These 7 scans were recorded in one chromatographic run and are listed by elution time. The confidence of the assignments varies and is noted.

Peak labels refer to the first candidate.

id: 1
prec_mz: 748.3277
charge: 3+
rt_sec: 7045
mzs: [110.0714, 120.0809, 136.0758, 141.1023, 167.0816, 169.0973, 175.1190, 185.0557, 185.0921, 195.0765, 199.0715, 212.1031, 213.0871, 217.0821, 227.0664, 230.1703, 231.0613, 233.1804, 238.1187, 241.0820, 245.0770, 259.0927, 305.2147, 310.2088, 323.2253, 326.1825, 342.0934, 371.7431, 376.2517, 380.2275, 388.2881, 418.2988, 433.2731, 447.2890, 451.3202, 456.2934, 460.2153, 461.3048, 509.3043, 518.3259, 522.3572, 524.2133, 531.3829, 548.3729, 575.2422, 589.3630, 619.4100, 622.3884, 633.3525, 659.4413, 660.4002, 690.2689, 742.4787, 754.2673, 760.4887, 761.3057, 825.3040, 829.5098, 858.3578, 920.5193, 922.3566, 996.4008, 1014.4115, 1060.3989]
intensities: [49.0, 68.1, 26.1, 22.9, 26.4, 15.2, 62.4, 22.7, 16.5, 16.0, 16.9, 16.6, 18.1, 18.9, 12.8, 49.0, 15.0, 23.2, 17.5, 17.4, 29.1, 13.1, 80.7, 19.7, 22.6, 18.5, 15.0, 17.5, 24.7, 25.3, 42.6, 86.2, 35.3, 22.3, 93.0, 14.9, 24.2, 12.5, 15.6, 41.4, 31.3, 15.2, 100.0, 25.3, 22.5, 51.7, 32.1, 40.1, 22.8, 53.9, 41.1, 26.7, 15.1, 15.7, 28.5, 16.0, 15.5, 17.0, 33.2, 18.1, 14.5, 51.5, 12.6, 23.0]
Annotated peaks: 120.0809 is imm F; 175.1190 is y1; 305.2147 is cleaved tag; 418.2988 is b1; 460.2153 is y4-CH4SO; 524.2133 is y4; 531.3829 is b2; 575.2422 is y5-CH4SO; 659.4413 is b3; 690.2689 is y6-CH4SO; 742.4787 is b4-H2O; 754.2673 is y6; 760.4887 is b4; 761.3057 is y7-CH4SO; 825.3040 is y7; 858.3578 is y8-CH4SO; 920.5193 is b5; 922.3566 is y8
Possible peptides: {"(tmtpro)-LLQTC(cam)FSS(ph)PADDSM(ox)DR": "medium", "(tmtpro)-LLQTC(cam)FS(ph)SPADDSM(ox)DR": "very low"}

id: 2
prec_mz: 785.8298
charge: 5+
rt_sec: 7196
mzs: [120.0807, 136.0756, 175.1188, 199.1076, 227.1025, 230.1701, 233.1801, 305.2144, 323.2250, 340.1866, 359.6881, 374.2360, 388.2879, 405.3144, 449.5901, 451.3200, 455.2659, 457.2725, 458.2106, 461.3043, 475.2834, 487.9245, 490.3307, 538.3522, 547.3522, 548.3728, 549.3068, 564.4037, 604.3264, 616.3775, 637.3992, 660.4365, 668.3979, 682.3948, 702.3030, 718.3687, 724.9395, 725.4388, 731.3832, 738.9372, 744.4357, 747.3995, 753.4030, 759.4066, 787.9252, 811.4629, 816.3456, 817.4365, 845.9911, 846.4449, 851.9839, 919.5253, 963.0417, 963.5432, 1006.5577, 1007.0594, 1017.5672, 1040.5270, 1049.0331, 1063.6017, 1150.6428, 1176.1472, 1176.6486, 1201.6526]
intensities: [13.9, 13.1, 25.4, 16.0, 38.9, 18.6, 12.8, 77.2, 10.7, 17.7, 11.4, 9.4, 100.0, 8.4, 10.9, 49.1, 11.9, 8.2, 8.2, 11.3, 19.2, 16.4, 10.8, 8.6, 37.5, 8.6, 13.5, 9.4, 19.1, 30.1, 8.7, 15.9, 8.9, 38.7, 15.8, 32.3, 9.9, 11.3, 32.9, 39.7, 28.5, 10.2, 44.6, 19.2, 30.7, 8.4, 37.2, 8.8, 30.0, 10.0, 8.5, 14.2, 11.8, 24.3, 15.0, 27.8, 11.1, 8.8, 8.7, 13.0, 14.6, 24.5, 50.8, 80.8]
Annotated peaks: 120.0807 is imm F; 175.1188 is y1; 199.1076 is PE-CO internal; 227.1025 is PE internal; 305.2144 is cleaved tag; 340.1866 is LPE internal; 475.2834 is b2-H3PO4; 490.3307 is GK(tmtpro) internal; 547.3522 is NK(tmtpro) internal; 604.3264 is b3-H3PO4; 616.3775 is y6; 637.3992 is FGK(tmtpro) internal; 660.4365 is NK(tmtpro)L internal; 682.3948 is b7-H3PO4²⁺; 702.3030 is b3; 718.3687 is b4-H3PO4; 731.3832 is b7²⁺; 738.9372 is b8-H3PO4²⁺; 744.4357 is y7; 787.9252 is b8²⁺; 816.3456 is b4; 817.4365 is b5-H3PO4; 845.9911 is y14²⁺; 851.9839 is b10-H3PO4²⁺; 919.5253 is y15²⁺; 963.0417 is y16²⁺; 963.5432 is y16²⁺+i; 1006.5577 is y17²⁺; 1007.0594 is y17²⁺+i; 1017.5672 is y10; 1176.1472 is y20²⁺; 1176.6486 is y20²⁺+i; 1201.6526 is y12
Possible peptides: {"(tmtpro)-S(ph)TENVNK(tmtpro)LPELSSFGK(tmtpro)PSSSVQGTGLIR": "fairly high", "(tmtpro)-ST(ph)ENVNK(tmtpro)LPELSSFGK(tmtpro)PSSSVQGTGLIR": "very low"}
Chemical formula: C150[13C]21H286N39[15N]6O56P | Stretches of unproven order: S1-E3, V5-K7, P9-L11, G15-K16, P17-S18, S19-V21, G23-I27

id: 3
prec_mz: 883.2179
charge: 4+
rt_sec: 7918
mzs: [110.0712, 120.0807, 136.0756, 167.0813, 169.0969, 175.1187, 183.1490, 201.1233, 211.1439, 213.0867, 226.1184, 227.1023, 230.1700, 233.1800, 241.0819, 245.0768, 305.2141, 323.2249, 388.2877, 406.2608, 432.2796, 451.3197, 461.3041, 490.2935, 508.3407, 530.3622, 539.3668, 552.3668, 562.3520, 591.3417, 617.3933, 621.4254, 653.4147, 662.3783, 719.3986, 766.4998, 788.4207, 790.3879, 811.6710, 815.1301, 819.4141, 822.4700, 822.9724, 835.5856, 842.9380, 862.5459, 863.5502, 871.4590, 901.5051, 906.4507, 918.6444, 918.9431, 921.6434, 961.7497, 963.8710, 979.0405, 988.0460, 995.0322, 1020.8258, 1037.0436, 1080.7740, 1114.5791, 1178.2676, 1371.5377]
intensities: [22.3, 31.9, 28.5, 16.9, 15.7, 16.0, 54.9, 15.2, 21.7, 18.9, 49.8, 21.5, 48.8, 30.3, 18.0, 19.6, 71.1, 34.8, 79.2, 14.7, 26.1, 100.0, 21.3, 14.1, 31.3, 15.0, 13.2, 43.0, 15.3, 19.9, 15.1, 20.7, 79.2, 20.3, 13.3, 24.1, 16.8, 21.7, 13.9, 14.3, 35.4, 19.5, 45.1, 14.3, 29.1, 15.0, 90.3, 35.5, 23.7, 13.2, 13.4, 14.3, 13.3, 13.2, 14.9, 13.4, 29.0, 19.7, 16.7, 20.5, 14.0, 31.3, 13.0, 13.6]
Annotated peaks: 120.0807 is imm F; 305.2141 is cleaved tag; 406.2608 is b1; 432.2796 is y5²⁺; 451.3197 is y1; 552.3668 is y2; 591.3417 is b3; 653.4147 is y3; 662.3783 is b4; 719.3986 is b5; 766.4998 is y4; 788.4207 is b6-H3PO4; 863.5502 is y5; 871.4590 is b12-H3PO4²⁺; 901.5051 is b7-H3PO4; 1037.0436 is b15-H3PO4²⁺
Possible peptides: {"(tmtpro)-TGQAGS(ph)LSGS(ph)PK(tmtpro)PFSPQLSAPITTK(tmtpro)": "medium", "(tmtpro)-TGQAGS(ph)LS(ph)GSPK(tmtpro)PFSPQLSAPITTK(tmtpro)": "very low", "(tmtpro)-TGQAGSLS(ph)GS(ph)PK(tmtpro)PFSPQLSAPITTK(tmtpro)": "very low"}

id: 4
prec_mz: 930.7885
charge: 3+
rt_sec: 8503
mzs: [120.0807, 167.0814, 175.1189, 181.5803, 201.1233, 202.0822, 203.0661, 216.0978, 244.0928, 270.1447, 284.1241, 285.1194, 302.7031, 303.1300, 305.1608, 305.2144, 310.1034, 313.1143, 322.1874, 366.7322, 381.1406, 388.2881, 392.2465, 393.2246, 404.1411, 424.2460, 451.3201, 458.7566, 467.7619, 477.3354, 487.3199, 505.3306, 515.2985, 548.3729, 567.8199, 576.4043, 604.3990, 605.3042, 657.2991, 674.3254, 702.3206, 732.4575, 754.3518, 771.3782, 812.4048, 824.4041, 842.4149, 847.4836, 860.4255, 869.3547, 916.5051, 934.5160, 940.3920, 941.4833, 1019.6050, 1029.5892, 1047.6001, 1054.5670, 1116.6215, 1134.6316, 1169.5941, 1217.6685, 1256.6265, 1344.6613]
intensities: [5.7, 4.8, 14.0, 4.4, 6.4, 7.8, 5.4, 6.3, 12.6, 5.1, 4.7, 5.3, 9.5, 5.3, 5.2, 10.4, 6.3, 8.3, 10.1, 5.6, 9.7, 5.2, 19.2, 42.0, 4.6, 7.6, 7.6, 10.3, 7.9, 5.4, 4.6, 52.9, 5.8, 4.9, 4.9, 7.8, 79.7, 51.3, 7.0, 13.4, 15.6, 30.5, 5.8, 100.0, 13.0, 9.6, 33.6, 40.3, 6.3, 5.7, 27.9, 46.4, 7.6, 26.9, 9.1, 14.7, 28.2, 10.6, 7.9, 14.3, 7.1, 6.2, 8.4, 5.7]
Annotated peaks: 120.0807 is imm F; 175.1189 is y1; 201.1233 is SL internal; 202.0822 is NS internal; 203.0661 is DS internal; 216.0978 is TN internal; 244.0928 is QD internal; 284.1241 is PDA internal; 285.1194 is STN-H2O internal; 303.1300 is STN internal; 305.1608 is y2-NH3; 305.2144 is cleaved tag; 322.1874 is y2; 392.2465 is b1; 393.2246 is y3; 404.1411 is NSSD internal; 477.3354 is a2; 487.3199 is b2-H2O; 505.3306 is b2; 576.4043 is a3; 604.3990 is b3; 605.3042 is y5; 674.3254 is y6-H3PO4; 732.4575 is b4; 771.3782 is y7-H3PO4; 842.4149 is y8-H3PO4; 847.4836 is b5; 869.3547 is y7; 916.5051 is b6-H2O; 934.5160 is b6; 940.3920 is y8; 941.4833 is y9-H3PO4; 1019.6050 is a7; 1029.5892 is b7-H2O; 1047.6001 is b7; 1054.5670 is y10-H3PO4; 1116.6215 is b8-H2O; 1134.6316 is b8; 1169.5941 is y11-H3PO4; 1217.6685 is b9-H2O; 1256.6265 is y12-H3PO4
Possible peptides: {"(tmtpro)-SLVQDSLSTNSSDLVAPS(ph)PDAFR": "high"}
Chemical formula: C110[13C]7H190N29[15N]2O45P | Stretches of unproven order: T9-V15, P17-S18, P19-D20

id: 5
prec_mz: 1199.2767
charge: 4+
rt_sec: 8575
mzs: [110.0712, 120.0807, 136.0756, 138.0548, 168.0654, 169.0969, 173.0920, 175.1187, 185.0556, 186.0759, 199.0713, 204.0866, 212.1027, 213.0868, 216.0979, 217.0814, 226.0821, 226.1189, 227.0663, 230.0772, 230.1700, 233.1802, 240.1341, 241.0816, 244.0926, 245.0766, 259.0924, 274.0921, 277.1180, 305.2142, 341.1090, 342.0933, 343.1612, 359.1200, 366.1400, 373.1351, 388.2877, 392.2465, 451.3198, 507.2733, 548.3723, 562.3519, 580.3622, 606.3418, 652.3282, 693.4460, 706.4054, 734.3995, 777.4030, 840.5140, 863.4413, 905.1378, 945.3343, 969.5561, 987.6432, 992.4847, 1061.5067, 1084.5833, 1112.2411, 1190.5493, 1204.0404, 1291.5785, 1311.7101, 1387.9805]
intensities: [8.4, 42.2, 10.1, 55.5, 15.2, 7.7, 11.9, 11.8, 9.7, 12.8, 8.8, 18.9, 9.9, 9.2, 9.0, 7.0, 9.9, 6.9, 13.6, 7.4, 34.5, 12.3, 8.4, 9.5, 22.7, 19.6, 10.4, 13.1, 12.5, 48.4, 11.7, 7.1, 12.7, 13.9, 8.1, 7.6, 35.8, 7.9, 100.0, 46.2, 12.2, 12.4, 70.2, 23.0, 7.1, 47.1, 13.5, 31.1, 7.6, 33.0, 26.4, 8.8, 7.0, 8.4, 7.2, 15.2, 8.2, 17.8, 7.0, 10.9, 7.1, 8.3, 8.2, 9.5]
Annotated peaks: 120.0807 is imm F; 199.0713 is DT-H2O internal; 216.0979 is NE-CO internal; 217.0814 is DT internal; 226.0821 is NE-H2O internal; 227.0663 is ED-H2O internal; 230.0772 is DN internal; 241.0816 is EE-H2O internal; 244.0926 is NE internal; 245.0766 is ED internal; 259.0924 is EE internal; 277.1180 is FE internal; 305.2142 is cleaved tag; 341.1090 is EDN-H2O internal; 343.1612 is DVQ internal; 359.1200 is EDN internal; 373.1351 is QDE internal; 392.2465 is b1; 451.3198 is y1; 507.2733 is b2; 562.3519 is y2-H2O; 580.3622 is y2; 606.3418 is b3; 693.4460 is y3; 706.4054 is a4; 734.3995 is b4; 777.4030 is DDNK(tmtpro) internal; 840.5140 is y4; 863.4413 is b5; 969.5561 is y5; 992.4847 is b6; 1061.5067 is b7-H3PO4; 1084.5833 is y6; 1190.5493 is b8-H3PO4; 1311.7101 is y8
Possible peptides: {"(tmtpro)-SDVQEES(ph)EGS(ph)DTDDNK(tmtpro)DSAAFEDNEVQDEFLEK(tmtpro)": "very low", "(tmtpro)-SDVQEES(ph)EGSDTDDNK(tmtpro)DS(ph)AAFEDNEVQDEFLEK(tmtpro)": "very low", "(tmtpro)-SDVQEES(ph)EGSDT(ph)DDNK(tmtpro)DSAAFEDNEVQDEFLEK(tmtpro)": "very low", "(tmtpro)-SDVQEESEGS(ph)DTDDNK(tmtpro)DS(ph)AAFEDNEVQDEFLEK(tmtpro)": "very low"}

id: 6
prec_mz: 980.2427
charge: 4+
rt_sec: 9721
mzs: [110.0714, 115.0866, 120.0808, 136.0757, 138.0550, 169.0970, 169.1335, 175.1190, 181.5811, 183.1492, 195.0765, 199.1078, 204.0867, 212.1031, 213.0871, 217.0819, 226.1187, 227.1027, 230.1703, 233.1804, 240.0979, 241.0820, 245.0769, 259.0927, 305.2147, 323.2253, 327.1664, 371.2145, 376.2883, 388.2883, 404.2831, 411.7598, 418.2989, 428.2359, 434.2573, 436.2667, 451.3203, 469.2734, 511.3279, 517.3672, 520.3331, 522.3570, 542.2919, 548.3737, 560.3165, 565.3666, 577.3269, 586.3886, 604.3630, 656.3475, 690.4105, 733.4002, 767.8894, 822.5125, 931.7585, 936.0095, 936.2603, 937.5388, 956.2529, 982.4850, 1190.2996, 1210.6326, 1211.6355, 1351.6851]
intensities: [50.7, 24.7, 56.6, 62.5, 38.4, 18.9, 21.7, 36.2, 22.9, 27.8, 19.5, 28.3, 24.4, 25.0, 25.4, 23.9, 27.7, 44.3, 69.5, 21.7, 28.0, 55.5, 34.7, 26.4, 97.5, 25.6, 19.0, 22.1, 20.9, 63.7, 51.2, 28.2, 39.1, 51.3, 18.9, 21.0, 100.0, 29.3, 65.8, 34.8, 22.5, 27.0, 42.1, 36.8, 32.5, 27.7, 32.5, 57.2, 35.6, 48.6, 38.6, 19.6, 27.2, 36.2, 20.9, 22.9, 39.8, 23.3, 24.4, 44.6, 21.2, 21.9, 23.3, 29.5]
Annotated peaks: 120.0808 is imm F; 136.0757 is imm Y; 175.1190 is y1; 305.2147 is cleaved tag; 376.2883 is a1; 404.2831 is b1; 411.7598 is y5²⁺; 469.2734 is y6²⁺; 517.3672 is b2; 560.3165 is b7-H3PO4²⁺; 586.3886 is b3-H3PO4; 822.5125 is y5; 937.5388 is y6; 1210.6326 is y9; 1211.6355 is y9+i
Possible peptides: {"(tmtpro)-VLS(ph)PLRS(ph)PPLIGSESAYESFLSADDK(tmtpro)ASGR": "low", "(tmtpro)-VLS(ph)PLRSPPLIGSESAY(ph)ESFLSADDK(tmtpro)ASGR": "very low", "(tmtpro)-VLS(ph)PLRSPPLIGSES(ph)AYESFLSADDK(tmtpro)ASGR": "very low", "(tmtpro)-VLS(ph)PLRSPPLIGSESAYES(ph)FLSADDK(tmtpro)ASGR": "very low"}

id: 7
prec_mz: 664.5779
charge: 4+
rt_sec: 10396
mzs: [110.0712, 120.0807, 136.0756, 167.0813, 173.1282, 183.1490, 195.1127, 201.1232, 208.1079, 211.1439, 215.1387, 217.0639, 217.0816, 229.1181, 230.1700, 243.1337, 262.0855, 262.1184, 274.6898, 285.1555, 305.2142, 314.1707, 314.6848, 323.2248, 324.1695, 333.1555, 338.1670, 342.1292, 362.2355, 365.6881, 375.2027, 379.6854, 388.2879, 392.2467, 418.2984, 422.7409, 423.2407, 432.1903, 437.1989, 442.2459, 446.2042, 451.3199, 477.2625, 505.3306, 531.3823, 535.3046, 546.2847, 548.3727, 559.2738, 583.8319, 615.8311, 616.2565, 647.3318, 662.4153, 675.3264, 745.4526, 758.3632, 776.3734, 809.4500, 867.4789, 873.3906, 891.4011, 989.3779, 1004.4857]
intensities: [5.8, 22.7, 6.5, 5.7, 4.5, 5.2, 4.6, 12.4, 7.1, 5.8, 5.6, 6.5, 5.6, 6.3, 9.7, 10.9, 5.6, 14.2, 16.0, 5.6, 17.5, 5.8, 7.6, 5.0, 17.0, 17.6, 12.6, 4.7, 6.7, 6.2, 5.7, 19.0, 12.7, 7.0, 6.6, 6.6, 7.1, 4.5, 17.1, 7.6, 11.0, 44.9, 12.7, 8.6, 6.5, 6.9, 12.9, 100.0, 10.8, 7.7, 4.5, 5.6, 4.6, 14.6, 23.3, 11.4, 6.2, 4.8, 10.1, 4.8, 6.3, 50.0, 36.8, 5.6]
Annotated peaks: 120.0807 is imm F; 201.1232 is DL-CO internal; 215.1387 is LE-CO internal; 217.0816 is TD internal; 229.1181 is DL internal; 243.1337 is LE internal; 262.0855 is M(ox)N internal; 262.1184 is FN internal; 274.6898 is y2²⁺; 285.1555 is NAV internal; 305.2142 is cleaved tag; 314.1707 is LEA internal; 333.1555 is FNA internal; 362.2355 is b1; 375.2027 is LFN internal; 432.1903 is NAVM(ox) internal; 451.3199 is y1; 477.2625 is b2; 546.2847 is b3-H3PO4; 548.3727 is y2; 662.4153 is y3; 675.3264 is b4-H3PO4; 745.4526 is y4-CH4SO; 776.3734 is b5-H3PO4; 809.4500 is y4; 891.4011 is b6-H3PO4; 989.3779 is b6; 1004.4857 is b7-H3PO4
Possible peptides: {"(tmtpro)-GDS(ph)ETDLEALFNAVM(ox)NPK(tmtpro)": "high"}
Chemical formula: C99[13C]14H182N23[15N]4O41PS | Stretches of unproven order: S3-D6, L7-V14

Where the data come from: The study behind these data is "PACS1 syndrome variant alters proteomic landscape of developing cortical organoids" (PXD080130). This sample is of Homo sapiens origin. Sample details: material: cortical organoids. Proteins were proteolysed with trypsin. Acquired on Orbitrap Fusion Lumos with HCD.